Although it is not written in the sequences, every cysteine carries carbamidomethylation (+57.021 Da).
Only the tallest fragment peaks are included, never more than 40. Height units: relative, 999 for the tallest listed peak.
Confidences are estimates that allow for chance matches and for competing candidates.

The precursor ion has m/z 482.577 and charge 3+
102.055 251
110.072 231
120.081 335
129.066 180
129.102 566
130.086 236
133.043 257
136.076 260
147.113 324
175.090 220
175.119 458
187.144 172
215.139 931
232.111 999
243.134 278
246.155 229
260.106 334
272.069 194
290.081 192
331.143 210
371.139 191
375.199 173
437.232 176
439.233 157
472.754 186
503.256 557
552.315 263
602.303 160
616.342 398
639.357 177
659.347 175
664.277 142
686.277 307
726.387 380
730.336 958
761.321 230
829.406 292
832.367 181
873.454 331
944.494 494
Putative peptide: LECVAFSHQNLK
Conf.: 0.99
Not ruled out: none
Mods: only the fixed ones
Molecular formula: C63H100N18O19S
Share of listed intensity explained: 43%
Bond coverage: 6 of 11
From protein: Fibronectin type-III domain-containing protein 3A (FNDC3A, Q9Y2H6)
Residues: 957-968
Protein's organism: Homo sapiens
Assignments: 102.055 immonium E | 110.072 immonium H | 120.081 immonium F | 129.102 y_1-H2O | 130.086 y_1-NH3 | 133.043 immonium C(cam) | 147.113 y_1 | 215.139 a_2 | 243.134 b_2 | 331.143 internal-CVA | 437.232 y_7(2+) | 472.754 y_8(2+) | 602.303 y_10(2+) | 639.357 y_5 | 726.387 y_6 | 873.454 y_7 | 944.494 y_8

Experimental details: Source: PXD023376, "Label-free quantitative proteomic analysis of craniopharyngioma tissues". The sample comes from Homo sapiens. The digesting enzyme was trypsin. Fragmentation by HCD; spectra measured on Q Exactive Plus.